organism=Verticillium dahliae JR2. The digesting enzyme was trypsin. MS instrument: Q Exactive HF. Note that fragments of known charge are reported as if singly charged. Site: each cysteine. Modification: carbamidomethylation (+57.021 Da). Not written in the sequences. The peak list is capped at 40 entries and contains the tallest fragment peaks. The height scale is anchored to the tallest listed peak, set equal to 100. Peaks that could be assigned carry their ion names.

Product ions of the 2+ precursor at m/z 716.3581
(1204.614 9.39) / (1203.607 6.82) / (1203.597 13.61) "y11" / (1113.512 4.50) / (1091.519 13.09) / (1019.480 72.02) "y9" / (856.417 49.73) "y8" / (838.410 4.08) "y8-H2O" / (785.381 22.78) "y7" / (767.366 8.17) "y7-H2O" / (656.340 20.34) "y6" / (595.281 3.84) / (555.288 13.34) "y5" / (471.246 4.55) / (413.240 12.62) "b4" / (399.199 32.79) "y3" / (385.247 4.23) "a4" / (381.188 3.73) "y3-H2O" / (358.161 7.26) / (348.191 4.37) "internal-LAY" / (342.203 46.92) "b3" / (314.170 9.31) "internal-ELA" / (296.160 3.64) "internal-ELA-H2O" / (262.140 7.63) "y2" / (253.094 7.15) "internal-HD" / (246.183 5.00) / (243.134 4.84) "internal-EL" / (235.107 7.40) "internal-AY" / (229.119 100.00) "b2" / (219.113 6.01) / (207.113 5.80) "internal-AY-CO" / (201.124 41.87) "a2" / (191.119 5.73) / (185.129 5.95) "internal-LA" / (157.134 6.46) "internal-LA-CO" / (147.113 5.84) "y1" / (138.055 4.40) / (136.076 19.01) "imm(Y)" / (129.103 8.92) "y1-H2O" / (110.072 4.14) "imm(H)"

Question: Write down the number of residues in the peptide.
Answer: Residue count: 13.

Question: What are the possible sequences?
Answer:
1) VELAYAETGVHDK, probability 99%

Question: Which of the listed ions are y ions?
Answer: y1, y2, y3, y5, y6, y7, y8, y9 and y11.

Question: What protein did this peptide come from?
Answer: Guanylate kinase (BJF96_g5847, A0A2J8EIE5), residues 159 to 171.

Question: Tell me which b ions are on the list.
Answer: b2, b3 and b4.